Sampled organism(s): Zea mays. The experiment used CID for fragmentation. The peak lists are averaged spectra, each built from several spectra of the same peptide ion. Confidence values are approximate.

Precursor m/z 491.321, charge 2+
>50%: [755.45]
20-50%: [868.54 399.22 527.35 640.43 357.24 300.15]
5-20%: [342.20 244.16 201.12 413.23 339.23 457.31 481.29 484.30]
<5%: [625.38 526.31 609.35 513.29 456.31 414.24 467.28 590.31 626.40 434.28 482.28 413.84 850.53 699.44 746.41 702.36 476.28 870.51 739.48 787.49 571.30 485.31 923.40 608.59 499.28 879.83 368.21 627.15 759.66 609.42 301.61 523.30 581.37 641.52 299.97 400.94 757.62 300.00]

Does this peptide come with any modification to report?
Modifications to report: none.

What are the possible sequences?
1) ILDLAVLPK (99%)

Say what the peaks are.
244.16 -> y2; 357.24 -> y3; 456.31 -> y4; 527.35 -> y5; 640.43 -> y6; 755.45 -> y7; 868.54 -> y8; 342.20 -> b3; 526.31 -> b5; 625.38 -> b6; 339.23 -> y3-H2O; 850.53 -> y8-H2O; 300.15 -> internal DLA; 399.22 -> internal DLAV; 413.23 -> internal LDLA; 414.24 -> internal LDLA isotope; 626.40 -> b6 isotope